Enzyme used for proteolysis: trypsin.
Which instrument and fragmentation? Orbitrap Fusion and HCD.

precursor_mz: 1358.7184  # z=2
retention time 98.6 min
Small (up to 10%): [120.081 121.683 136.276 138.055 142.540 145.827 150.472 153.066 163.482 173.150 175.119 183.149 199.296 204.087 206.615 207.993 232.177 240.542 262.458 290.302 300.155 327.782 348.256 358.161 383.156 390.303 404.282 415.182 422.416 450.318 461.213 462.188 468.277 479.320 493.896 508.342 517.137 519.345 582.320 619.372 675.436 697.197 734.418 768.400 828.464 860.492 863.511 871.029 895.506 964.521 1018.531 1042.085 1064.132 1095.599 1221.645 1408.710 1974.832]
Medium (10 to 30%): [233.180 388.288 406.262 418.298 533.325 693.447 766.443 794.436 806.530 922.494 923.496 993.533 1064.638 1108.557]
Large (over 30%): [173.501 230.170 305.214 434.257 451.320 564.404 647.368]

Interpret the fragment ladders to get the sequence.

The precursor appears at m/z 1358.7184 with charge 2+; its neutral mass is 2715.422 Da.

The y-ion series, read from the C-terminus, with a start of 19.018 (water plus a proton):
y1 451.320: +432.302 = K(+304.21)
y2 564.404: +113.084 = L/I
y3 693.447: +129.043 = E
y4 806.530: +113.083 = L/I
y6 1095.599: +289.069 = tentatively C(+57.02) + E, order unknown
Subtracting the last y ion from MH+: 1620.83 = residues left unassigned

b ions in order from the N-terminus, measured from a proton (1.007):
b1 434.257: +433.250 = E with the terminal +304.21
b2 533.325: +99.068 = V
b3 647.368: +114.043 = N
b4 794.436: +147.068 = F
b5 922.494: +128.058 = Q
b6 993.533: +71.039 = A
b7 1108.557: +115.024 = D
b8 1221.645: +113.088 = L/I

Joining the ladders at b 1221.645 and y 1095.599: 400.19 = residues left unassigned

Combined: [TMTpro]-EVNFQADL[400.19][289.069]LELK[TMTpro]. These steps give only the mass of each gap. L = Leu or Ile.

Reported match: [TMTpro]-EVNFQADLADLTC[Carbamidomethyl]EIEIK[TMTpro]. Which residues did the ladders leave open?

The gap of 400.19 is ADLT, calculated 400.196.
The gap of 289.069 is C[Carbamidomethyl]E, calculated 289.073.
Calculated mass 2715.429 Da; observed 2715.422 Da.

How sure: 99%
Fragment annotation:
- 451.320: y1
- 434.257: b1
- 305.214: whole tag
- 564.404: y2
- 647.368: b3
- 1108.557: b7
- 693.447: y3
- 533.325: b2
- 794.436: b4
- 922.494: b5
- 806.530: y4
- 406.262: a1
- 766.443: a4
- 993.533: b6
- 1221.645: b8
- 120.081: immonium F
- 619.372: a3
- 1095.599: y6
- 300.155: ADL internal
- 675.436: y3-H2O
- 415.182: DLAD internal
- 461.213: NFQA internal